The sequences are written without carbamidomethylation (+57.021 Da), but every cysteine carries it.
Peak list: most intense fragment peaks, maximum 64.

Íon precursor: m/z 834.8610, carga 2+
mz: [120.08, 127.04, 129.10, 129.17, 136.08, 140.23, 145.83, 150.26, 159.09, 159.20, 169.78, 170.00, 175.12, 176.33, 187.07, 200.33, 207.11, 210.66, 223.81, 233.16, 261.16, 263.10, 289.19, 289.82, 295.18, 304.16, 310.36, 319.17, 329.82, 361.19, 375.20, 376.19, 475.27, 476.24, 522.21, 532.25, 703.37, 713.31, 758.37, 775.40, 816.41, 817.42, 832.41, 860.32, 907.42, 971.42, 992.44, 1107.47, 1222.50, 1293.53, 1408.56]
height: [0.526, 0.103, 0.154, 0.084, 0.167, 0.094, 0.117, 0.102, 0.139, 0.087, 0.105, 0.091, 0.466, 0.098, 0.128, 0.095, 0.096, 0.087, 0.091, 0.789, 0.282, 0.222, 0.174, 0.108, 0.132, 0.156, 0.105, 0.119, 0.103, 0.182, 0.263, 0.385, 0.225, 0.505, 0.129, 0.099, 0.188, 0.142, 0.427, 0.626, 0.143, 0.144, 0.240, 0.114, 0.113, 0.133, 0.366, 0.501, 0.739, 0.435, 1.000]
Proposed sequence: IFDADDCENITAER
Probability correct: 0.99
Not ruled out: none found
Error: -1.4 ppm | Share of listed intensity explained: 59% | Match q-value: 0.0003 | Protein: Uncharacterized protein DDB_G0284459-like (LOC116297728, A0A6P8IAY2) | Protein positions: 44-57 | Precursor neutral mass: 1667.707 Da | Order not fixed by the main ion series: I1-F2, N9-I10
Peaks accounted for: imm(F) at 120.08 | y1 at 175.12 | int DA at 187.07 | a2 at 233.16 | b2 at 261.16 | int FD at 263.10 | y2 at 304.16 | y3 at 375.20 | b3 at 376.19 | y4 at 476.24 | y6 at 703.37 | y7 at 832.41 | y8 at 992.44 | y9 at 1107.47 | y10 at 1222.50 | y11 at 1293.53 | y12 at 1408.56

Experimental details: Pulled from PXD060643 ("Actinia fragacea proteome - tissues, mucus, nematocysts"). Material from Actinia fragacea was analysed. Sample details: material: nematocysts; extract: SDT buffer protein extract, trypsin digest. Cleavage enzyme: trypsin. The instrument was Q Exactive HF.